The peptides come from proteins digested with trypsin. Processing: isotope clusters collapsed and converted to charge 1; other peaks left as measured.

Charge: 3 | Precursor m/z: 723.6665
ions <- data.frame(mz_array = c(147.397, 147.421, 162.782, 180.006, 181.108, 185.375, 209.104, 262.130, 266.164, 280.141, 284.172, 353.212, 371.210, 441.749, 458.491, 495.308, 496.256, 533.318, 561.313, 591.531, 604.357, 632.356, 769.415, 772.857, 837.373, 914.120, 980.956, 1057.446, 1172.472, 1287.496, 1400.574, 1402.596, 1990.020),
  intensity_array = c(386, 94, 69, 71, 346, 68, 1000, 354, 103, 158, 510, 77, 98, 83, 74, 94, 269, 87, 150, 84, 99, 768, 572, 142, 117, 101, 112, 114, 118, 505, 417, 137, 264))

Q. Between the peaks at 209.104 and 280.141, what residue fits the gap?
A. A difference of 71.037 is observed; it matches alanine (A), residue mass 71.037.

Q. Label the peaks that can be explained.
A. a2 at 181.108; b2 at 209.104; b3-H2O at 262.130; y2-H2O at 266.164; b3 at 280.141; y2 at 284.172; b9++ at 441.749; y4 at 496.256; a6 at 533.318; b6 at 561.313; a7 at 604.357; b7 at 632.356; b8 at 769.415; b15++ at 772.857; b16++ at 837.373; y18++ at 980.956; y9 at 1057.446; y10 at 1172.472; y11 at 1287.496; y12 at 1400.574

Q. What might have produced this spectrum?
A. HAAPALAHIDDTDTDEPDHK
Confidence: 0.99